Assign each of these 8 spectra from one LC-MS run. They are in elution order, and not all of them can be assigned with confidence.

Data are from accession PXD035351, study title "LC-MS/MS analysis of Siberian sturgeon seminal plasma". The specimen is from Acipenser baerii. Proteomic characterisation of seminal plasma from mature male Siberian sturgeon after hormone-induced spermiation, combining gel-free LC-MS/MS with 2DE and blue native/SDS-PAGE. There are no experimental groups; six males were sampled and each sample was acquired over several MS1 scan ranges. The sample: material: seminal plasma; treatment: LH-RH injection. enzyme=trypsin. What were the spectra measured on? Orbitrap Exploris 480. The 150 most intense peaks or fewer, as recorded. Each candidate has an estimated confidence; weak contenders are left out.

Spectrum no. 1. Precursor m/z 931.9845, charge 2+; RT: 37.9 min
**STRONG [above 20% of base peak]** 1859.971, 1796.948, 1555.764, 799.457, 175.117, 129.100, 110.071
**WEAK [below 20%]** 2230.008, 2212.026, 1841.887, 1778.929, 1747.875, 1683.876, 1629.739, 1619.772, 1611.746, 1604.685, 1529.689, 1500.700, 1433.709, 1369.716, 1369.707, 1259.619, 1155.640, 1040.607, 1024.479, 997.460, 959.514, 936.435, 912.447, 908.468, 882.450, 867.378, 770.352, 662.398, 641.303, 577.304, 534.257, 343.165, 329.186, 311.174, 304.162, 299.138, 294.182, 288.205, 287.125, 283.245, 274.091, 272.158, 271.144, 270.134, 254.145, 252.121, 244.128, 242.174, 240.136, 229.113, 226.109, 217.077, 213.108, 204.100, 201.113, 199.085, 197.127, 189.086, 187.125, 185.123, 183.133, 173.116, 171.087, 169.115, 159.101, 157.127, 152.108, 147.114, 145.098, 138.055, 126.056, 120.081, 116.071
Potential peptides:
1) LKGEMM(+15.99)DLQHGGLFLR picked at isotope +2, 60%
2) LKGEM(+15.99)MDLQHGGLFLR picked at isotope +2, 35%
Too few site-determining ions to place the modification firmly.
Fragment matches under the best match: 175.117 y(1), 288.205 y(2), 662.398 y(6), 799.457 y(7), 1040.607 y(9), 1155.640 y(10), 1433.709 y(12), 1619.772 y(14), 1747.875 y(15), 1369.707 y(12)-CH4SO, 1683.876 y(15)-CH4SO, 1555.764 b(14)-H2O, 110.071 Imm-H, 120.081 Imm-F

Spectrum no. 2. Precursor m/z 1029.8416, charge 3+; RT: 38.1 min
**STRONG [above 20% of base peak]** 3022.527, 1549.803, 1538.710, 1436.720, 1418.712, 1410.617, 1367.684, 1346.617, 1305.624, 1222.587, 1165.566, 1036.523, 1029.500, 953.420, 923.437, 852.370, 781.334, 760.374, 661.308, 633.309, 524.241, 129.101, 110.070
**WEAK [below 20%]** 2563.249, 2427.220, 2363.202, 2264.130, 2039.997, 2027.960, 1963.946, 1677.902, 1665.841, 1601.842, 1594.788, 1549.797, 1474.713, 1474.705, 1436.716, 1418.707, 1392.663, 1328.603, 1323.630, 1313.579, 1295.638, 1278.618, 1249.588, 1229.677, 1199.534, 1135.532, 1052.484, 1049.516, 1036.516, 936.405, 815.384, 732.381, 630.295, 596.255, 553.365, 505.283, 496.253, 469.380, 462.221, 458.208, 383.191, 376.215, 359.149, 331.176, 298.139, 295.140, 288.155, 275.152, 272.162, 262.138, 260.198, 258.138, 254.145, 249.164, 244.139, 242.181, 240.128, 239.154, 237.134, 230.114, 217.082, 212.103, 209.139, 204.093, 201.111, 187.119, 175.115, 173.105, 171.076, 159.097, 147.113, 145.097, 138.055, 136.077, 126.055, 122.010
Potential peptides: no reliable match

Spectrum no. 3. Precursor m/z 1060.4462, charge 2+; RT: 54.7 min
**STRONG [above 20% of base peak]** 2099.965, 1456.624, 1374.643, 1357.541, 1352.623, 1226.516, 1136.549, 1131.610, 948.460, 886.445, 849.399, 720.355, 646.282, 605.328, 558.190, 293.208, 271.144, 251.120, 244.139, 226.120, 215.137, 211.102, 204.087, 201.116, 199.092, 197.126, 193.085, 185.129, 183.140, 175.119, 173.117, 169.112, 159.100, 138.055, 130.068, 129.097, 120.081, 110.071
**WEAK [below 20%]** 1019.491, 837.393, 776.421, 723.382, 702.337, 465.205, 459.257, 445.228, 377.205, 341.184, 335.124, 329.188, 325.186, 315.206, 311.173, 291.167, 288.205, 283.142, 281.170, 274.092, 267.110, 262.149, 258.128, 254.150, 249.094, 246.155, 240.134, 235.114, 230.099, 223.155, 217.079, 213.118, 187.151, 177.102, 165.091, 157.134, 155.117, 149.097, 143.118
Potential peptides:
1) ELGSNYVMC(+45.99)EVEN(+0.98)GGSLGSK, 90%
Elemental formula: C86H138N22O34S3; Explained intensity: 20%; Bond coverage: 8 of 19
Fragment matches: 291.167 y(3), 605.328 y(7), 720.355 y(8), 849.399 y(9), 948.460 y(10), 1226.516 y(12), 1357.541 y(13), 1456.624 y(14), 702.337 y(8)-H2O, 646.282 b(6)-H2O, 215.137 a(2)

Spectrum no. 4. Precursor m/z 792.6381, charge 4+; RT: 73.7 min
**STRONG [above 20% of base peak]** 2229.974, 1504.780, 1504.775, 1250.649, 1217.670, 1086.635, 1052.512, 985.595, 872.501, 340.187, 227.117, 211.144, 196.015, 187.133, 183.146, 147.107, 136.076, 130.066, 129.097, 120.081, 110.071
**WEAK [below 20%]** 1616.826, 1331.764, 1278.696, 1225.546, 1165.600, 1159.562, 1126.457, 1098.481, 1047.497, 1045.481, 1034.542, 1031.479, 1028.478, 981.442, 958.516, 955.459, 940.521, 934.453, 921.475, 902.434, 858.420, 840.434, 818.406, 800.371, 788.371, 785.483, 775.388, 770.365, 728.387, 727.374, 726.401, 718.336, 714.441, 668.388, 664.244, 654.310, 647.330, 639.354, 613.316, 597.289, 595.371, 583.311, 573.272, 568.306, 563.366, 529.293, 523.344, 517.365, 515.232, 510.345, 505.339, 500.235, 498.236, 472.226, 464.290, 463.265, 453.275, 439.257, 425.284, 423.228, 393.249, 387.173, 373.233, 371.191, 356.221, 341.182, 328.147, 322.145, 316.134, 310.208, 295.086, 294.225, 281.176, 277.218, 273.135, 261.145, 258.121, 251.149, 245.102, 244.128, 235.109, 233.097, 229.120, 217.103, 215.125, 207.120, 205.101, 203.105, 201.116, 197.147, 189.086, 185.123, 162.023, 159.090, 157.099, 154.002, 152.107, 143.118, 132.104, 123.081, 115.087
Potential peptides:
1) YASIC(+45.99)Q(+0.98)QN(+0.98)GIVPIVEPEILPDGDHDLKR, 45%
2) YASIC(+45.99)QQ(+0.98)N(+0.98)GIVPIVEPEILPDGDHDLKR, 40%
Too few site-determining ions to place the modification firmly.
From protein: Fructose-bisphosphate aldolase (ALDOC, A0AAD8CTE5); Residues: 174-201
Fragment matches under the best match: 668.388 y(5), 840.434 y(7), 955.459 y(8), 1052.512 y(9), 1165.600 y(10), 583.311 y(10)++, 1278.696 y(11), 1504.775 y(13), 235.109 b(2), 322.145 b(3), 1126.457 b(10), 1225.546 b(11), 1616.826 y(14)-NH3, 858.420 y(15)-NH3++, 788.371 precursor-NH3++++, 110.071 Imm-H, 136.076 Imm-Y

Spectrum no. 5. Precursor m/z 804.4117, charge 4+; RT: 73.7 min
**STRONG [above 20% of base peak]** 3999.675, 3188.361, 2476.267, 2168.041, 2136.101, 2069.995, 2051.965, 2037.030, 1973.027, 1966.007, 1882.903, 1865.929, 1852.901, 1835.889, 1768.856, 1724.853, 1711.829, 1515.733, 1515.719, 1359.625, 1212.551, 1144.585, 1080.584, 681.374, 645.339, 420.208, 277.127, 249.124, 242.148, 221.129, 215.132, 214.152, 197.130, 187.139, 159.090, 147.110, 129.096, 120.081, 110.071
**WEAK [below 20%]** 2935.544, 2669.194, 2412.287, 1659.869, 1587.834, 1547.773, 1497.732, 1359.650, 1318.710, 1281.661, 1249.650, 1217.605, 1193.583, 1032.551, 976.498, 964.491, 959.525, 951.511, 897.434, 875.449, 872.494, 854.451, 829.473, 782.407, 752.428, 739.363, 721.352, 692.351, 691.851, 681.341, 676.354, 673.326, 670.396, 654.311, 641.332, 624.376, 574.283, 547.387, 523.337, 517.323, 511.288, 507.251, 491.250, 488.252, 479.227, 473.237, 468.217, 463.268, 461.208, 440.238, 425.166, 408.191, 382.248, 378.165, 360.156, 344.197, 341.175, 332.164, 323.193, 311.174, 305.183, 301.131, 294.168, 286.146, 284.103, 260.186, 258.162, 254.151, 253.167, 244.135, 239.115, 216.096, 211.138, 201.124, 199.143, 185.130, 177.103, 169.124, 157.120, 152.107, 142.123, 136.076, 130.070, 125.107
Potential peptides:
1) ITFETFPDKVAIQLNDTHPAM(+15.99)AIPELMR, 40%
Fragment matches: 645.339 y(5), 829.473 y(7), 976.498 y(8), 1144.585 y(10), 1281.661 y(11), 641.332 y(11)++, 691.851 y(12)++, 1497.732 y(13), 1724.853 y(15), 1852.901 y(16), 1966.007 y(17), 2037.030 y(18), 2136.101 y(19), 2476.267 y(22), 491.250 b(4), 739.363 b(6), 1249.650 b(11), 1193.583 b(21)++, 1080.584 y(10)-CH4SO, 1547.773 y(14)-CH4SO, 1835.889 y(16)-NH3, 1973.027 y(18)-CH4SO, 2412.287 y(22)-CH4SO, 197.130 b(2)-H2O, 344.197 b(3)-H2O, 473.237 b(4)-H2O, 574.283 b(5)-H2O, 721.352 b(6)-H2O, 332.164 internal M(+15.99)AI, 360.156 internal FPD, 378.165 internal TFE, 461.208 internal TFPD, 488.252 internal FPDK, 511.288 internal PDKVA, 624.376 internal PDKVAI, 110.071 Imm-H, 120.081 Imm-F, 692.351 y(12)++ isotope

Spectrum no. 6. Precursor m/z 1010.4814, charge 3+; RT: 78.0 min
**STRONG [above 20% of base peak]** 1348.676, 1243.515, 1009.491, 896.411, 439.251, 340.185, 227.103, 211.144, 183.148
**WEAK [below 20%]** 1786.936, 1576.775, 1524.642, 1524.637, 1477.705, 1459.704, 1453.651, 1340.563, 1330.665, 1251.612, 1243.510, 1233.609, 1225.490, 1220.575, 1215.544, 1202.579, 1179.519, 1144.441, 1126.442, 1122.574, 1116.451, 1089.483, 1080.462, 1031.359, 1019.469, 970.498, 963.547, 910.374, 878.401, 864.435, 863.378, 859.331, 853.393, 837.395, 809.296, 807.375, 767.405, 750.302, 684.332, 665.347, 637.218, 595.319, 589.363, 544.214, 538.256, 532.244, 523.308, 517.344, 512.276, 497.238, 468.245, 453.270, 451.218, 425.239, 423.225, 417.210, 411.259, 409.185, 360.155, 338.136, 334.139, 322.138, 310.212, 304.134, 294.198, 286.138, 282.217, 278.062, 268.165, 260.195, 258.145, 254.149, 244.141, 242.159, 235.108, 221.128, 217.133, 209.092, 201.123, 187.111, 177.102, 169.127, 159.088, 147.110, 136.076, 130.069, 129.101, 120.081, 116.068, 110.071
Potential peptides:
1) YASIC(+45.99)QM(+15.99)N(+0.98)GIVPIVEPEILPDGDHDLK, 85%
2) YASIC(+45.99)Q(+0.98)M(+15.99)NGIVPIVEPEILPDGDHDLK, 10%
Too few site-determining ions to place the modification firmly.
Elemental formula: C132H209N31O44S3; Explained intensity: 69%; Bond coverage: 16 of 26; From protein: Fructose-bisphosphate aldolase (Q76BD9); Residues: 141-167
Fragment matches under the best match: 147.110 y(1), 260.195 y(2), 512.276 y(4), 684.332 y(6), 896.411 y(8), 1122.574 y(10), 1251.612 y(11), 1348.676 y(12), 1477.705 y(13), 1576.775 y(14), 1786.936 y(16), 235.108 b(2), 322.138 b(3), 1031.359 b(9), 1144.441 b(10), 1243.515 b(11), 1340.563 b(12), 1453.651 b(13), 129.101 y(1)-H2O, 878.401 y(8)-H2O, 1233.609 y(11)-H2O, 1330.665 y(12)-H2O, 1459.704 y(13)-H2O, 304.134 b(3)-H2O, 417.210 b(4)-H2O, 1126.442 b(10)-H2O, 1179.519 b(11)-CH4SO, 1225.490 b(11)-H2O, 1116.451 a(10), 183.148 internal PI-CO, 201.123 internal SI, 209.092 internal EP-H2O, 211.144 internal PI, 227.103 internal EP, 278.062 internal C(+45.99)Q, 286.138 internal N(+0.98)GI, 310.212 internal IVP, 340.185 internal PEI, 439.251 internal PIVE, 453.270 internal PEIL, 637.218 internal PDGDHD, 665.347 internal PIVEPE, 110.071 Imm-H, 136.076 Imm-Y

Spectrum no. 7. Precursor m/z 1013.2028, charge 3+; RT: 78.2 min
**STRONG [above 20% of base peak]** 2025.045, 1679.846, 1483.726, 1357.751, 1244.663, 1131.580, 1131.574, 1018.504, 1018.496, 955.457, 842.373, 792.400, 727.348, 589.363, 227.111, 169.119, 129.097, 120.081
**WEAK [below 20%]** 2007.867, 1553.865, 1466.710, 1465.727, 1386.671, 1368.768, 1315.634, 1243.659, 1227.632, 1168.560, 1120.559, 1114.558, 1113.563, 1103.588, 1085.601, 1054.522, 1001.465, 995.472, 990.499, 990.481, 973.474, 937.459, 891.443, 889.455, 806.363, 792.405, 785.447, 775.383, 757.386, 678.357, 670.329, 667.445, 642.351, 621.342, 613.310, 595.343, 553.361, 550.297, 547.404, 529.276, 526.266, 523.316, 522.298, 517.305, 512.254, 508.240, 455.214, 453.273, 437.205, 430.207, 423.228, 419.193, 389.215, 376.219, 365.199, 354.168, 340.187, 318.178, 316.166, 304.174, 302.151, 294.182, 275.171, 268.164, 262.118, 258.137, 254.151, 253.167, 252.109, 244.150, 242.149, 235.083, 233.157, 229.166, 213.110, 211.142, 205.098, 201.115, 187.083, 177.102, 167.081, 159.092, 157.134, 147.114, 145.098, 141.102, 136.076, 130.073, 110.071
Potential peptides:
1) HIADLAGNPELILPVPAFNVIN(+0.98)GGSHAGNK picked at isotope +1, 90%
Elemental formula: C136H214N38O41; Explained intensity: 64%; Bond coverage: 23 of 29
Fragment matches: 147.114 y(1), 318.178 y(3), 389.215 y(4), 526.266 y(5), 613.310 y(6), 670.329 y(7), 727.348 y(8), 842.373 y(9), 955.457 y(10), 1054.522 y(11), 1168.560 y(12), 1315.634 y(13), 1386.671 y(14), 1483.726 y(15), 1679.846 y(17), 550.297 b(5), 621.342 b(6), 678.357 b(7), 792.400 b(8), 889.455 b(9), 1018.496 b(10), 1131.580 b(11), 1244.663 b(12), 1357.751 b(13), 1553.865 b(15), 937.459 y(10)-H2O, 1465.727 y(15)-H2O, 1466.710 y(15)-NH3, 304.174 b(3)-H2O, 775.383 b(8)-NH3, 1001.465 b(10)-NH3, 1113.563 b(11)-H2O, 1114.558 b(11)-NH3, 1227.632 b(12)-NH3, 990.499 a(10), 1103.588 a(11), 211.142 internal LP, 242.149 internal LAG, 262.118 internal FN, 268.164 internal VPA, 294.182 internal PVP, 316.166 internal PAF, 340.187 internal PEL, 430.207 internal PAFN, 453.273 internal PELI, 529.276 internal PAFNV, 110.071 Imm-H, 120.081 Imm-F

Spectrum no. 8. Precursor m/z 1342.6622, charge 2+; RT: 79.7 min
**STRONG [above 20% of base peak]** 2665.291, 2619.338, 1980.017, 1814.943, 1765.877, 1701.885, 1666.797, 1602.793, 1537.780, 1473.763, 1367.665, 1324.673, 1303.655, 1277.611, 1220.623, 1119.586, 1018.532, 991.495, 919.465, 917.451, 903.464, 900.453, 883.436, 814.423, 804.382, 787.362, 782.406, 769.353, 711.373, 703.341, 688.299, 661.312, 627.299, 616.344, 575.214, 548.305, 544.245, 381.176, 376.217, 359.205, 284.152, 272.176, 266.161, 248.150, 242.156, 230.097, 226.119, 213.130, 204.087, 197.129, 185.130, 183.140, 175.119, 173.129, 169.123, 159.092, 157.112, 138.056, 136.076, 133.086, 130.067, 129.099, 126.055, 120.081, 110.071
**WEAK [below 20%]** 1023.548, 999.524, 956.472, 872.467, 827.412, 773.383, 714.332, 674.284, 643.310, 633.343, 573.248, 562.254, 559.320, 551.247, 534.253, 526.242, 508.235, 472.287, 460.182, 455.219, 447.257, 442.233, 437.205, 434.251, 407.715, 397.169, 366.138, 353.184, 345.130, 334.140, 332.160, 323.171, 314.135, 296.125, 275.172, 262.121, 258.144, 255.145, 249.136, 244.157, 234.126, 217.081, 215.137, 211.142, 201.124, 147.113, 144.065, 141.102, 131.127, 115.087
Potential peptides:
1) VIN(+0.98)DNFTIVEGLM(+15.99)TTVHAYTATQK picked at isotope +1, 60%
2) VINDN(+0.98)FTIVEGLM(+15.99)TTVHAYTATQK picked at isotope +1, 30%
Fragment matches under the best match: 147.113 y(1), 275.172 y(2), 376.217 y(3), 447.257 y(4), 548.305 y(5), 711.373 y(6), 782.406 y(7), 919.465 y(8), 1018.532 y(9), 1119.586 y(10), 1220.623 y(11), 1367.665 y(12), 1537.780 y(14), 1666.797 y(15), 1765.877 y(16), 883.436 y(16)++, 1980.017 y(18), 258.144 y(2)-NH3, 1473.763 y(14)-CH4SO, 1701.885 y(16)-CH4SO, 787.362 b(7)-H2O, 900.453 b(8)-H2O, 999.524 b(9)-H2O, 437.205 internal YTAT, 110.071 Imm-H, 120.081 Imm-F, 136.076 Imm-Y